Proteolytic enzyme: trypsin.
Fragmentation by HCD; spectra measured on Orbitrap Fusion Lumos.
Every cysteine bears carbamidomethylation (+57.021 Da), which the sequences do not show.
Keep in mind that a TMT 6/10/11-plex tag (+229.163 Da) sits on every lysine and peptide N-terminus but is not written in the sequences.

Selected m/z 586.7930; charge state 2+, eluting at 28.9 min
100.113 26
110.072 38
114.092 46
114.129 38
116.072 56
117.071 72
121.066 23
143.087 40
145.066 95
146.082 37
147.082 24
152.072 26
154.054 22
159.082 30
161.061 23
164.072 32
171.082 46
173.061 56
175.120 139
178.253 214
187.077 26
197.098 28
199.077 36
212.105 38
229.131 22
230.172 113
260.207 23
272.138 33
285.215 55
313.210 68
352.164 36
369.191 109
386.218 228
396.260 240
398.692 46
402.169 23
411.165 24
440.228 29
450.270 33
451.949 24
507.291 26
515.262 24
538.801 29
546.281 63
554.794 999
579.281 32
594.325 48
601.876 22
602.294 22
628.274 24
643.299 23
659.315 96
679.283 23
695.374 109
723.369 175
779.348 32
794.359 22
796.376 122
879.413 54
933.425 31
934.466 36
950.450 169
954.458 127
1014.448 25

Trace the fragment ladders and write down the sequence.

The precursor is at m/z 586.7930, its charge is 2+, and its neutral mass is 1171.571 Da.

Stepping through the y ions from the C-terminus, beginning from water plus a proton (19.018):
y1 175.120: +156.102 = R
y3 386.218: +211.098 = possibly N + P
y4 515.262: +129.044 = E
y5 602.294: +87.032 = S
y6 659.315: +57.021 = G
y7 796.376: +137.061 = H
Step from the last y ion to MH+: 376.20 = M(+15.99) with the terminal +229.16

Putting the steps together: M[Oxidation]HGSE(211.098 Da)R. This is not a full sequence.

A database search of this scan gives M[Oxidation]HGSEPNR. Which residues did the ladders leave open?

Gap 211.098 -> PN (211.096)
Its calculated mass is 1171.561 Da, and the precursor gives 1171.571.

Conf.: 99%
Identified fragments:
ion	m/z
Imm-H	110.07
y1	175.12
intact tag	230.17
y2-NH3	272.14
y3-NH3	369.19
y3	386.22
y7^2+	398.69
b2-CH4SO	450.27
b3-CH4SO	507.29
y4	515.26
p-CH4SO^2+	554.79
b4-CH4SO	594.33
y5	602.29
y6	659.32
b5-CH4SO	723.37
y7-NH3	779.35
y7	796.38
b7-CH4SO	934.47